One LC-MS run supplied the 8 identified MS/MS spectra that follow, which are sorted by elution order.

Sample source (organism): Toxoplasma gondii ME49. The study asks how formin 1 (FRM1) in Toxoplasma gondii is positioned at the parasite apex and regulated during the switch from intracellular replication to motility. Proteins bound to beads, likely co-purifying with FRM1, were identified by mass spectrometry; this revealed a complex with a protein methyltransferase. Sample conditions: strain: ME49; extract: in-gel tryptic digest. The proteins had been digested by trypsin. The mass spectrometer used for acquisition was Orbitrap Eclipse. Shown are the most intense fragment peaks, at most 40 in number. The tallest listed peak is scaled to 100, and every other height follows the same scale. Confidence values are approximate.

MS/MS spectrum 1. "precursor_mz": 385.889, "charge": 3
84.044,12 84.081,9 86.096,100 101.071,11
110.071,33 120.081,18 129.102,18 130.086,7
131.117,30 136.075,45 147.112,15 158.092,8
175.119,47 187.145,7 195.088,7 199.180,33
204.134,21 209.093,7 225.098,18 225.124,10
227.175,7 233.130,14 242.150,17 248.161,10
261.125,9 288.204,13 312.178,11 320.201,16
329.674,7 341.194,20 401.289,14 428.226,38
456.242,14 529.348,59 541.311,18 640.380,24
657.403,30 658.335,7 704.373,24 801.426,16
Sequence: LLQPYISHGK (very high)
Protein: Nicotinate phosphoribosyltransferase (TGME49_208530, A0A125YMB6)
Position in protein: 519-528
Precursor neutral mass: 1154.645 Da
Identified fragments:
86.10: imm(L/I)
136.08: imm(Y)
428.23: y4
110.07: imm(H)
199.18: a2
704.37: y6
204.13: y2
341.19: y3
129.10: y1-H2O
541.31: y5
225.10: int. SH
242.15: int. LQ
801.43: y7
147.11: y1
456.24: y8-H2O++
233.13: int. PY-CO
84.04: imm(Q-NH3)
101.07: imm(Q)
261.13: int. PY
84.08: imm(K-NH3)
130.09: y1-NH3
195.09: int. HG
227.18: b2

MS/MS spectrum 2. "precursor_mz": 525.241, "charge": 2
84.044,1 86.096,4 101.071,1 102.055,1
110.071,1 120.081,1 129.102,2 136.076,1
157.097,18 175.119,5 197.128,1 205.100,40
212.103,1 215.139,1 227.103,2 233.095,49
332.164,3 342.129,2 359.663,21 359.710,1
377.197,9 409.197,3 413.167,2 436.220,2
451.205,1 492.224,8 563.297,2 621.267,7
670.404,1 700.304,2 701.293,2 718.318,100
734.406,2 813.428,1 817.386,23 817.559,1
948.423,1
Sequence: TMVPEDAMR (very high)
Protein: Ribosomal protein RPL27 (TGRH88_068330, A0A7J6K221)
Position in protein: 94-102
Precursor neutral mass: 1048.467 Da
Identified fragments:
718.32: y6
233.10: b2
205.10: a2
817.39: y7
359.66: y6++
377.20: y3
492.22: y4
621.27: y5
175.12: y1
332.16: b3
409.20: y7++
701.29: y6-NH3
342.13: int. PED
413.17: int. PEDA
700.30: y6-H2O
227.10: int. PE
84.04: imm(E-H2O)
948.42: y8
102.06: imm(E)
197.13: int. VP

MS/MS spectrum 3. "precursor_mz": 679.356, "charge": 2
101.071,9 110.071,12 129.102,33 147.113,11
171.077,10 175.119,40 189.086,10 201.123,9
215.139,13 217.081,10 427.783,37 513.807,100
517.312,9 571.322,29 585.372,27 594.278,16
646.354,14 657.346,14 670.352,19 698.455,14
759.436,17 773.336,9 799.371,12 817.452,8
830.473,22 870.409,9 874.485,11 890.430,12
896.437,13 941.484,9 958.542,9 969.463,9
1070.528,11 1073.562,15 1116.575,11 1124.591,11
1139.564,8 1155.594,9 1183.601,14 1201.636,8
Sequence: GVQDQAIELQTR (very high)
Protein: Uncharacterized protein (TGME49_254570, S8GSZ6)
Position in protein: 152-163
Precursor neutral mass: 1356.697 Da
Identified fragments:
175.12: y1
129.10: a2
830.47: y7
670.35: parent-H2O++
759.44: y6
1073.56: y9
1183.60: b11
646.35: y5
958.54: y8
517.31: y4
101.07: imm(Q)
1201.64: y10

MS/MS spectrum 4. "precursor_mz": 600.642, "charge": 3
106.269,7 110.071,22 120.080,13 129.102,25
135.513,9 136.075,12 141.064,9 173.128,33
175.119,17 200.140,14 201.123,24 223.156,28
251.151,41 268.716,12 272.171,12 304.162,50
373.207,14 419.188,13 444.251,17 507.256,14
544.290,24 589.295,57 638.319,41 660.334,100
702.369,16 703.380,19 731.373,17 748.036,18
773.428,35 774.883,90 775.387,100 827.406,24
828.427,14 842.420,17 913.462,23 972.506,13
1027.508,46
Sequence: SLEKPEASANLAAVDER (very high)
Protein: RNA helicase (TGME49_221660, S8GJH3)
Position in protein: 727-743
Precursor neutral mass: 1798.904 Da
Identified fragments:
660.33: y6
589.30: y5
304.16: y2
1027.51: b10
773.43: y7
173.13: a2
201.12: b2
913.46: b9
842.42: b8
175.12: y1
419.19: y3

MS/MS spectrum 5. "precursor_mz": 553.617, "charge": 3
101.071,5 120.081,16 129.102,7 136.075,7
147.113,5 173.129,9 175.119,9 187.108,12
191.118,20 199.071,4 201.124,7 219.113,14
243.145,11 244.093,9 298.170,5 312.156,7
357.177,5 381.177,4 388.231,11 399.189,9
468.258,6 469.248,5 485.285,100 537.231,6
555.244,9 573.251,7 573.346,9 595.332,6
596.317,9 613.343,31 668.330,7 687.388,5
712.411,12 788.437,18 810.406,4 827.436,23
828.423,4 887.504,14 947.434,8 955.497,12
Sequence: ESLSSSIQDVQPGGVR (high)
Protein: Omega secalin, putative (TGME49_231960, S8EZU9)
Position in protein: 1760-1775
Precursor neutral mass: 1657.829 Da
Identified fragments:
485.29: y5
613.34: y6
827.44: y8
955.50: y9
712.41: y7
243.15: y5++
388.23: y4
596.32: y6-NH3
244.09: int. QD
399.19: b4-H2O
175.12: y1
173.13: int. SL-CO
947.43: b9
201.12: int. SL
312.16: b3-H2O
573.25: b6-H2O
468.26: y5-NH3
101.07: imm(Q)
357.18: int. IQD
469.25: y9-H2O++
199.07: b2-H2O
810.41: y8-NH3
Probably mixed in: AFVTNPMVVK/2 at m/z 553.31, with y1 147.11, b2 219.11, y5 573.35, y6 687.39, y7 788.44, y8 887.50

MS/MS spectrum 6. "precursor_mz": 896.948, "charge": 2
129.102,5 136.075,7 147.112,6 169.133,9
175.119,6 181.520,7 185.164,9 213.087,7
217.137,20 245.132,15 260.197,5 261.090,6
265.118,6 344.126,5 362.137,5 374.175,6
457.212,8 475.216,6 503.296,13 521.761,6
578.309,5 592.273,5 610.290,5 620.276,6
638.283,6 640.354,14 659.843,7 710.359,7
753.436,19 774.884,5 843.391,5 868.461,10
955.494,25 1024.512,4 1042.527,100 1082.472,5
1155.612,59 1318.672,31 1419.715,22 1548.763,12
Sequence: LMETYISSDIHSIQR (very high)
Protein: Alpha-1,4 glucan phosphorylase (TGME49_310670, S8EYF4)
Position in protein: 58-72
Precursor neutral mass: 1791.881 Da
Identified fragments:
1042.53: y9
1155.61: y10
1318.67: y11
955.49: y8
1419.72: y12
217.14: a2
753.44: y6
245.13: b2
640.35: y5
503.30: y4
1548.76: y13
868.46: y7
457.21: b4-H2O
136.08: imm(Y)
710.36: y12++
659.84: y11++
374.18: b3
261.09: int. ME
638.28: b5
521.76: y9++
265.12: int. TY
620.28: b5-H2O
475.22: b4
175.12: y1
344.13: int. MET-H2O
578.31: y10++
610.29: a5
774.88: y13++
362.14: int. MET
1024.51: y9-H2O

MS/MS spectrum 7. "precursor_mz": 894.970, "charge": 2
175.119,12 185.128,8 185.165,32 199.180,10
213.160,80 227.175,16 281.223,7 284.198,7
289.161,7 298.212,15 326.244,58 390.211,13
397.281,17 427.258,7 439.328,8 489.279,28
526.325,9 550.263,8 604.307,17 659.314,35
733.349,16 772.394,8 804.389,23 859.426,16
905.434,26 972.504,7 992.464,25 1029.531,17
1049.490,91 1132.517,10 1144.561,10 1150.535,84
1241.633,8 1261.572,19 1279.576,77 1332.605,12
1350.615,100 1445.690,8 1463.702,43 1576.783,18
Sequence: IVILAETGSTAEDVTNR (very high)
Protein: C3H1-type domain-containing protein (TGME49_306400, S8G6X4)
Position in protein: 749-765
Precursor neutral mass: 1787.925 Da
Identified fragments:
1350.62: y13
1049.49: y10
1150.54: y11
213.16: b2
1279.58: y12
326.24: b3
1463.70: y14
185.17: a2
489.28: y4
905.43: y8
992.46: y9
804.39: y7
1261.57: y12-H2O
1576.78: y15
397.28: int. VILA
604.31: y5
733.35: y6
227.18: int. IL
298.21: int. ILA
390.21: y3
175.12: y1
1332.61: y13-H2O
1132.52: y11-H2O
199.18: int. IL-CO
1445.69: y14-H2O
439.33: b4
185.13: int. LA
289.16: y2
427.26: int. ILAE

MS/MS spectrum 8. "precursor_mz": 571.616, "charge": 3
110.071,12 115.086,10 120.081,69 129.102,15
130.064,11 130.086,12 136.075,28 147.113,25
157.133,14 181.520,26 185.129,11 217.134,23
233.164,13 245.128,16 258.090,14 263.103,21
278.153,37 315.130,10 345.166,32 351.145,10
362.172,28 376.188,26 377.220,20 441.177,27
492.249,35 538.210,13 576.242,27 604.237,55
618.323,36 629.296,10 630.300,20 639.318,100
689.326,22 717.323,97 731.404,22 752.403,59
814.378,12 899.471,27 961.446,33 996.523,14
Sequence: SDTHYLPFIFDVMK (very high)
Protein: 3'-5' exonuclease domain-containing protein (TGME49_246970, S8ENK1)
Position in protein: 615-628
Precursor neutral mass: 1711.826 Da
Identified fragments:
639.32: y5
717.32: b6
120.08: imm(F)
752.40: y6
604.24: b5
278.15: y2
492.25: y4
961.45: b8
362.17: int. FDV
136.08: imm(Y)
899.47: y7
441.18: b4
576.24: a5
376.19: int. IFD
147.11: y1
217.13: int. PF-CO
689.33: a6
263.10: int. FD
377.22: y3
245.13: int. PF
129.10: y1-H2O
996.52: y8
110.07: imm(H)
814.38: b7
130.09: y1-NH3